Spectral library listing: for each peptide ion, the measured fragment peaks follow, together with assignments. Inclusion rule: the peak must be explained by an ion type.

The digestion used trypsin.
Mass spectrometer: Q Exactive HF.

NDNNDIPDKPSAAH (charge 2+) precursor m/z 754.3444
156.08=1000 <y1>
212.07=149 <b2-H2O>
227.11=205 <y2>
230.08=309 <b2>
256.13=155 <internal PSA>
327.09=158 <b3-NH3>
327.17=195 <internal PSAA>
341.18=352 <internal PDK>
344.12=407 <b3>
482.24=767 <y5>
556.17=281 <b5-NH3>
573.19=141 <b5>
610.33=345 <y6>
822.41=860 <y8>
ID confidence: 99%

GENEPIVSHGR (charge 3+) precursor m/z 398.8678
158.09=419 <y1-NH3>
159.08=714 <a2>
175.12=912 <y1>
187.07=338 <b2>
456.23=562 <y4>
555.30=1000 <y5>
668.39=506 <y6>
765.43=402 <y7>
ID confidence: 99%